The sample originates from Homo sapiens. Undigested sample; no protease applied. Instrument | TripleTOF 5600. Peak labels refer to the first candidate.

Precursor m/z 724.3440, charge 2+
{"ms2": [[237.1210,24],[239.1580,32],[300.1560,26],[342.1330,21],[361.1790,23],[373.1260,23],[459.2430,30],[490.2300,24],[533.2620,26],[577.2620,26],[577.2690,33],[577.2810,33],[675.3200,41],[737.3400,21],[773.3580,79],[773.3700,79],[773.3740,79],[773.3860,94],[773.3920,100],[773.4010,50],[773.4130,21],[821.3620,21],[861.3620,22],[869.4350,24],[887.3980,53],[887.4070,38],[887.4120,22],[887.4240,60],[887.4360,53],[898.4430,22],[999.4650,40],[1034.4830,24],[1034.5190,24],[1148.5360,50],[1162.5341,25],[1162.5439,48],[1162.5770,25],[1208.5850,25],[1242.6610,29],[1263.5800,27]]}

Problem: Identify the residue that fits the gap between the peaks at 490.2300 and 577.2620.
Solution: Gap 87.0320: serine (S), residue mass 87.0320.

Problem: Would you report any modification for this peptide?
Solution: No, nothing to report.

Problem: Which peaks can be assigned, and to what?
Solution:
b3 300.16
y3 361.18
y4 490.23
y5 577.26
b6 675.32
y7 773.37
y8-H2O 869.44
y8 887.42
y9 1034.48
y10 1148.54
y11 1263.58

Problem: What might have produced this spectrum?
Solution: LADNFNPVSEERG
Chance of being right: 0.99
Could also be: n/a

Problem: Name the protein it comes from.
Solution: Cation-dependent mannose-6-phosphate receptor (M6PR, P20645), residues 150 to 162.

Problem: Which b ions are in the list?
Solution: b3 and b6.

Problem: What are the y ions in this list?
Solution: y3, y4, y5, y7, y8, y9, y10 and y11.

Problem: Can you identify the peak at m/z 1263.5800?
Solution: That peak, m/z 1263.5800, is y11: the last 11 residues (DNFNPVSEERG), charge 1+.